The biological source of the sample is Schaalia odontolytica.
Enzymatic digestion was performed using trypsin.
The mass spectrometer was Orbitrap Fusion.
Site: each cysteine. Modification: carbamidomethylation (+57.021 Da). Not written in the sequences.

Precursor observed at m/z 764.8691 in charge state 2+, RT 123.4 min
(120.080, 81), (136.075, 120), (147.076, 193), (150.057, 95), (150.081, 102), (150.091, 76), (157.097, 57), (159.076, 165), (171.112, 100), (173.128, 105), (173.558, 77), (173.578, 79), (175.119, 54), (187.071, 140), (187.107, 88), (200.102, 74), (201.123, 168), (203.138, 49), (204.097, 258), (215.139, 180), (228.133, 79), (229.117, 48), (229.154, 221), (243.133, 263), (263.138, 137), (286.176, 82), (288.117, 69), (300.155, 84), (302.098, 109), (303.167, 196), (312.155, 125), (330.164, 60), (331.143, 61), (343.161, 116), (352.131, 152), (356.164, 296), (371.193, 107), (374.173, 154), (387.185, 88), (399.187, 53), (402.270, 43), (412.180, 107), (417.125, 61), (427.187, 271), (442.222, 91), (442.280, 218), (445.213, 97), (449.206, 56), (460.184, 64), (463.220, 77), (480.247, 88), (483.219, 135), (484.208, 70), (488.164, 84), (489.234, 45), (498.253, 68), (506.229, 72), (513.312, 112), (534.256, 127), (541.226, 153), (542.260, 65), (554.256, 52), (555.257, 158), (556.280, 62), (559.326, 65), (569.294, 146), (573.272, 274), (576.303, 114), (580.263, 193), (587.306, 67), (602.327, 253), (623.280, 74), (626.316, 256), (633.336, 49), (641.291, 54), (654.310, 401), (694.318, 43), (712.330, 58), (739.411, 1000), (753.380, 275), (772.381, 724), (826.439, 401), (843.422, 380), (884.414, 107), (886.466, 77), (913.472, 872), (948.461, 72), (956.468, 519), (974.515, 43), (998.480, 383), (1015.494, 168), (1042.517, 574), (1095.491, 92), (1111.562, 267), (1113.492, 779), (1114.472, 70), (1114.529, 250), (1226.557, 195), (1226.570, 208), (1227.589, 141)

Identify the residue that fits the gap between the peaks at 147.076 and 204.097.
Gap 57.021: glycine (G), residue mass 57.021.

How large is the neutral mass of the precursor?
A neutral mass of 1527.724 Da follows from (m/z − 1.00728) × 2.

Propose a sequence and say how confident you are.
ELMAQPDVDGGLVGGA
Certainty: 0.99

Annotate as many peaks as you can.
147.076 → y2
204.097 → y3
215.139 → a2
228.133 → int(GGL)
243.133 → b2
303.167 → y4
312.155 → int(PDV)
331.143 → int(MAQ)
343.161 → int(DGGL)
356.164 → b3-H2O
374.173 → b3
412.180 → int(AQPD)
445.213 → b4
541.226 → int(PDVDGG)
555.257 → b5-H2O
573.272 → b5
884.414 → b8
956.468 → y11
1095.491 → b11-H2O
1113.492 → b11
1226.570 → b12

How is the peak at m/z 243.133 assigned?
m/z 243.133 is assigned as b2, that is, the first 2 residues (EL), charge 1+.

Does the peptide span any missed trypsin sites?
Zero missed sites.